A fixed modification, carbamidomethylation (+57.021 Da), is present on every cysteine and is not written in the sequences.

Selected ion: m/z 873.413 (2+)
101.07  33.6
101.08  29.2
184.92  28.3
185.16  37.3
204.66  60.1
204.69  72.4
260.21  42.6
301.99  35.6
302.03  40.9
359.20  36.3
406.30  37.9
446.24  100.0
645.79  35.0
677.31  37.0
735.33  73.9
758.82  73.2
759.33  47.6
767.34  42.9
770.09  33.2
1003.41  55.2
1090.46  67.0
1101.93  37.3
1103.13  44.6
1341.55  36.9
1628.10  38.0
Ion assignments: 359.20 is y_3 +PSR, 446.24 is y_4 +S, 735.33 is y_7 +SSD, 1003.41 is y_9 +MH, 1090.46 is y_10 +S, 645.79 is y_12^2+ +SL, 767.34 is y_14^2+ +QD, 758.82 is y_14-NH3^2+, 185.16 is a_2, 101.07 is imm. Q
Match: VLQDSLSMHSSDSPSR 90%
Modified residues: none
Molecular formula: C70H116N22O28S
Theoretical neutral mass: 1744.8050 Da
Explained intensity: 47%
Cleavages seen: 7 of 15
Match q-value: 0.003
Protein's organism: Homo sapiens
Order not shown by the fragments: V1-L2, Q3-D4, S5-L6, M8-H9, S10-D12, P14-R16

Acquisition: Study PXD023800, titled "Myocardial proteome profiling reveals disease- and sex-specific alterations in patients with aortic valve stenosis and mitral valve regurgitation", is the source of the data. Derived from Homo sapiens. Experimental condition: run type: pooled QC; method: Q Exactive HF-X, label-free data-dependent acquisition, unfractionated. The digest was prepared with trypsin. Peptide fragmentation: HCD.